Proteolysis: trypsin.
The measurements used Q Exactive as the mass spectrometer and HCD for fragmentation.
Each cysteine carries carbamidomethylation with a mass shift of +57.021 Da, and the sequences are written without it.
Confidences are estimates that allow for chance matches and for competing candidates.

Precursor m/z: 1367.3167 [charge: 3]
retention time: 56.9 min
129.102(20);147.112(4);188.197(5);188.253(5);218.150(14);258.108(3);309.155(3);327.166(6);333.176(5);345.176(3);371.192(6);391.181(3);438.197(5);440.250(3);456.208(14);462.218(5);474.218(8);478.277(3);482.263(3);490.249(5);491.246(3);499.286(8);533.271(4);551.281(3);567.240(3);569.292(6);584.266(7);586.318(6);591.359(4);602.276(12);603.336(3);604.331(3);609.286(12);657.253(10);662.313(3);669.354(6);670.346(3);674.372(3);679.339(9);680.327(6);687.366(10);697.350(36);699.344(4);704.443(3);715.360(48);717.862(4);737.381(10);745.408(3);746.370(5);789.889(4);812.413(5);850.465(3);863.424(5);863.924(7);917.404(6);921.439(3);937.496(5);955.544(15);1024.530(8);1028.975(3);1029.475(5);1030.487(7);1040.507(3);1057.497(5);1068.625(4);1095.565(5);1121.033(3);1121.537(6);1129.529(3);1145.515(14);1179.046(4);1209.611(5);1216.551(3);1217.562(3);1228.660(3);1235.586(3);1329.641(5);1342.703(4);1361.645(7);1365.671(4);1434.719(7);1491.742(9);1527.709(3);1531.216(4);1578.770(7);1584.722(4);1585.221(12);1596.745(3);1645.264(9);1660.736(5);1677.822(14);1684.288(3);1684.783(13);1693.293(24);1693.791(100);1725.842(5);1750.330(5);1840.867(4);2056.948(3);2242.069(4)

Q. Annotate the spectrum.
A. y1-18 (129.10), y1 (147.11), y2 (218.15), internal EQ (258.11), b3-18 (327.17), y3 (333.18), b3 (345.18), internal EQL (371.19), b4-18 (456.21), y4 (462.22), b4 (474.22), internal KEQL (499.29), b5-18 (584.27), b5 (602.28), y5 (609.29), internal PPMSED (657.25), a6 (687.37), b6-18 (697.35), b6 (715.36), y13^2 (717.86), y6 (737.38), y14^2 (746.37), y15^2 (789.89), b7 (812.41), y7 (850.47), y16^2 (863.42), b15-18^2 (863.92), b16-18^2 (921.44), y8 (937.50), y9 (1024.53), y19^2 (1028.98), y19^2 isotope (1029.48), b9 (1040.51), b19-17^2 (1057.50), y10 (1095.57), y21^2 (1121.03), b20-18^2 (1121.54), b21-18^2 (1179.05), y11 (1209.61), p-17^3 (1361.65), y13 (1434.72), y14 (1491.74), y15 (1578.77), y31-18^2 (1684.29), y31-17^2 (1684.78), y31^2 (1693.29), y16 (1725.84), y17 (1840.87), y19 (2056.95), b20-18 (2242.07)

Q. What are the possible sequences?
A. ESKEQLPPMSEDFLLDALSEDFSGPQNASSLKFEDAK 99%